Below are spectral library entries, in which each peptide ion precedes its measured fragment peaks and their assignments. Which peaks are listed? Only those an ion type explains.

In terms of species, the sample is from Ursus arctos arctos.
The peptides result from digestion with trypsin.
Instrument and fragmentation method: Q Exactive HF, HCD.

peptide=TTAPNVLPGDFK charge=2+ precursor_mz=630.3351
Mz 120.081 Int 178 "imm F"
Mz 129.103 Int 501 "y(1)-H2O"
Mz 130.087 Int 261 "y(1)-NH3"
Mz 147.113 Int 236 "y(1)"
Mz 185.092 Int 611 "b(2)-H2O"
Mz 203.103 Int 91 "b(2)"
Mz 212.103 Int 325 "int(PN)"
Mz 256.129 Int 194 "b(3)-H2O"
Mz 270.110 Int 107 "int(PGD)"
Mz 294.181 Int 254 "y(2)"
Mz 311.171 Int 350 "int(PNV)"
Mz 417.178 Int 74 "int(PGDF)"
Mz 424.255 Int 102 "int(PNVL)"
Mz 493.770 Int 154 "y(9)++"
Mz 545.273 Int 87 "y(5)-H2O"
Mz 563.283 Int 999 "y(5)"
Mz 676.368 Int 300 "y(6)"
Mz 775.441 Int 138 "y(7)"
Mz 889.478 Int 154 "y(8)"
Mz 986.534 Int 226 "y(9)"
Estimated probability: 0.99